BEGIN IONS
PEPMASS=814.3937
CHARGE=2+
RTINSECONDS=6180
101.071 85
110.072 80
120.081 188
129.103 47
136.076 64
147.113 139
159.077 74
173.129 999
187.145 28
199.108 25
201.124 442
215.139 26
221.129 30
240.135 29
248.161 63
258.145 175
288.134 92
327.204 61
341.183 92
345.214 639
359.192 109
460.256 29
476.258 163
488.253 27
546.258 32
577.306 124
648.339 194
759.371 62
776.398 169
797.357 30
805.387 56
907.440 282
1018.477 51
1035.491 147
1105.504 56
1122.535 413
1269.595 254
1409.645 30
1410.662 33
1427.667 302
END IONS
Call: TVGTFSQMQATMPTK
How sure: 0.99
Chemical formula: C69H114N18O23S2; Calculated monoisotopic mass: 1626.7746 Da; Share of listed intensity explained: 93%; Backbone bonds with an ion: 13 of 14; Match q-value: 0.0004; Neutral mass: 1626.773 Da
Peak assignments: 147.113 y1; 248.161 y2; 345.214 y3; 476.258 y4; 577.306 y5; 648.339 y6; 776.398 y7; 907.440 y8; 1035.491 y9; 1122.535 y10; 1269.595 y11; 1427.667 y13; 201.124 b2; 258.145 b3; 359.192 b4; 129.103 y1-18; 327.204 y3-18; 759.371 y7-17; 1018.477 y9-17; 1105.504 y10-17; 1409.645 y13-18; 240.135 b3-18; 341.183 b4-18; 488.253 b5-18; 173.129 a2; 805.387 prec-18(2+); 159.077 internal-GT; 199.108 internal-PT; 101.071 imm Q; 120.081 imm F

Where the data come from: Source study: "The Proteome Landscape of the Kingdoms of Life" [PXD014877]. Recorded for this sample: organism: Gallus gallus; fraction: high-pH fraction 7. The proteins were cleaved with trypsin. Mass spectrometer: Q Exactive. Fragmentation method: HCD.